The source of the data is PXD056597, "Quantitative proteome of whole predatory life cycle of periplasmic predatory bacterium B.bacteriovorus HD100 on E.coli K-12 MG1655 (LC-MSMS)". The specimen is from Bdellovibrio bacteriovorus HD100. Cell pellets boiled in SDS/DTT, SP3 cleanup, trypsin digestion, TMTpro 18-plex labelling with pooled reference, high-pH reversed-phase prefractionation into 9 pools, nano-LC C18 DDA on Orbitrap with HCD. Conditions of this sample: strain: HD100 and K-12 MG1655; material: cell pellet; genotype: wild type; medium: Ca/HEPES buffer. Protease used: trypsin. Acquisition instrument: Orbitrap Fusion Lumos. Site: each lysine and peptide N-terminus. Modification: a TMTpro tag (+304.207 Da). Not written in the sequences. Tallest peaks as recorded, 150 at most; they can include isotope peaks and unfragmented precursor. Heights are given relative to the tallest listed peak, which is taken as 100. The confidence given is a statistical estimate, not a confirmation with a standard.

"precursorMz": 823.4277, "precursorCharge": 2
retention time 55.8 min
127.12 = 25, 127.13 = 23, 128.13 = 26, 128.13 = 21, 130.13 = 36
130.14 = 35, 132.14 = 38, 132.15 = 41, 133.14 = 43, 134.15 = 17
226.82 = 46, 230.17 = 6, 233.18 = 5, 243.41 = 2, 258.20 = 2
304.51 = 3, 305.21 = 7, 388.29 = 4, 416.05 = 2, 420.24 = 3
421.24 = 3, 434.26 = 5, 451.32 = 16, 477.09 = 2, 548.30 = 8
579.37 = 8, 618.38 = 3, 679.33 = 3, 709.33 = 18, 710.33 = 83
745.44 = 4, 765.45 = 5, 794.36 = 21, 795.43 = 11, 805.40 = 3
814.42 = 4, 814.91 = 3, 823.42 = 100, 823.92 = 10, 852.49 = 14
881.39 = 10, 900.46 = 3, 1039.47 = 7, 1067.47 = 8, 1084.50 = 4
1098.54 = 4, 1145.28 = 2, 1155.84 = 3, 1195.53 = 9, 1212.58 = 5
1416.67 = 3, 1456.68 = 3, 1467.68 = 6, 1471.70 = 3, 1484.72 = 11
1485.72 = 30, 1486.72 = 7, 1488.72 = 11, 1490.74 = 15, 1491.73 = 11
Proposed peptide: ENMDSWQK
Certainty: very strong
Modifications: only the fixed ones
Molecular formula: C59[13C]14H114N14[15N]4O22S
Mass error: -1.1 ppm
Share of listed intensity explained: 64%
Backbone bonds with an ion: 7 of 7
Observed mass: 1644.841 Da
Assigned peaks: 451.32 -> y1, 579.37 -> y2, 765.45 -> y3, 852.49 -> y4, 1098.54 -> y6, 1212.58 -> y7, 434.26 -> b1, 548.30 -> b2, 679.33 -> b3, 794.36 -> b4, 881.39 -> b5, 1067.47 -> b6, 1195.53 -> b7, 1039.47 -> a6, 814.42 -> p-H2O++, 814.91 -> p-NH3++, 823.42 -> p++, 305.21 -> intact tag, 127.12 -> tag reporter, 127.13 -> tag reporter, 128.13 -> tag reporter, 128.13 -> tag reporter, 130.13 -> tag reporter, 130.14 -> tag reporter, 132.14 -> tag reporter, 132.15 -> tag reporter, 133.14 -> tag reporter, 134.15 -> tag reporter, 823.92 -> p++ M+1